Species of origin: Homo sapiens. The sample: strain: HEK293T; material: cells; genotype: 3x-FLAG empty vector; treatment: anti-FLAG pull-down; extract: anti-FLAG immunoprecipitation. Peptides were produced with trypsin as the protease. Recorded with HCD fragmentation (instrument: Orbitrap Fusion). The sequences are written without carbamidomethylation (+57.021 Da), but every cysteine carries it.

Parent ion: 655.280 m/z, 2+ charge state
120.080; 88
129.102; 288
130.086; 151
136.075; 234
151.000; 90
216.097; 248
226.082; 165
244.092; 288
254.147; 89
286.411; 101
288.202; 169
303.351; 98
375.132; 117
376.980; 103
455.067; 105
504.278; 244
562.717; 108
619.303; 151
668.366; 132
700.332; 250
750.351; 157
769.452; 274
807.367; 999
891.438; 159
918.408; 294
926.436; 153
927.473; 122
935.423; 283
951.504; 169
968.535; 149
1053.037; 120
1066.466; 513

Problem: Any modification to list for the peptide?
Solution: No, none to report.

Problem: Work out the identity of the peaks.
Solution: a2 (216.097), b2-H2O (226.082), b2 (244.092), y2 (288.202), b3 (375.132), y4 (504.278), y5 (619.303), y6 (750.351), y7 (807.367), y8-NH3 (918.408), y8 (935.423), y9 (1066.466)

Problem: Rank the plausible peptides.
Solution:
1) NEMQGMDSELR	secure

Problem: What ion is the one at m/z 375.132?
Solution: m/z 375.132 is assigned as b3, that is, the first 3 residues (NEM), charge 1+.

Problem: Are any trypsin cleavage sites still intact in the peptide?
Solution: No missed cleavages.

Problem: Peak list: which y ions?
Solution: y2, y4, y5, y6, y7, y8 and y9.

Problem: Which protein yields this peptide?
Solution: Endoribonuclease Dicer (DICER1, Q9UPY3), residues 1780 to 1790.